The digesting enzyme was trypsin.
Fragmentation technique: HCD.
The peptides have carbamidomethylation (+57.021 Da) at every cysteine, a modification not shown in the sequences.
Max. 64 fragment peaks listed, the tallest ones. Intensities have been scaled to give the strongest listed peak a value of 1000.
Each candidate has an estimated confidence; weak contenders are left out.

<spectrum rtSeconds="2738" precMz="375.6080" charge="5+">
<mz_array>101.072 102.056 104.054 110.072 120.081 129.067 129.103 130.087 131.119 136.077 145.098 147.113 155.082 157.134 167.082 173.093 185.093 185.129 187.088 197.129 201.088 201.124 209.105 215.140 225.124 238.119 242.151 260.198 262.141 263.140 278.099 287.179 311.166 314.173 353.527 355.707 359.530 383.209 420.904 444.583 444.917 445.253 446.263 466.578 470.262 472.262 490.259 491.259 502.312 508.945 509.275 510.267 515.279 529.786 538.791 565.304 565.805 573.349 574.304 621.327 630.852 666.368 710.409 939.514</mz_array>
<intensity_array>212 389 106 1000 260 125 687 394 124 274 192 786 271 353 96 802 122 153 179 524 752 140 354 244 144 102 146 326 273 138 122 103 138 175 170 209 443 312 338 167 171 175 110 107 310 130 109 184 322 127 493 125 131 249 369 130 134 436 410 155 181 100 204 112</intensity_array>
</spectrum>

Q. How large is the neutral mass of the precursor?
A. Subtract 1.00728 from the m/z and multiply the result by 5: 1873.004 Da.

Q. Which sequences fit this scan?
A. AELQTALAHTQHAARQK
Posterior probability: 99%
Other possibilities: n/a

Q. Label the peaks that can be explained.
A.
101.072,Q immonium
102.056,E immonium
110.072,H immonium
129.103,y1-18
130.087,y1-17
147.113,y1
157.134,int AL-28
173.093,a2
185.129,int AL
201.088,b2
209.105,int AH
242.151,int LQ
287.179,y5^2
314.173,b3
355.707,y6^2
359.530,y9^3
383.209,y10^3
420.904,y11^3
444.583,y12^3
444.917,y12^3 iso1
445.253,y12^3 iso2
470.262,y8^2
502.312,y4
510.267,b10-17^2
529.786,y9-18^2
538.791,y9^2
565.304,y10-18^2
565.805,y10-18^2 iso1
573.349,y5
574.304,y10^2
630.852,y11^2
666.368,y12^2
710.409,y6
939.514,y8

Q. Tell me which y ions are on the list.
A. y1, y4, y5, y6, y8, y9, y10, y11 and y12.

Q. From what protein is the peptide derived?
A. Golgin subfamily A member 2 (GOLGA2, Q08379), residues 231 to 247.

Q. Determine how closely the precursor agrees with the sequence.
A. The error is +6.3 ppm, given a calculated m/z of 375.6056.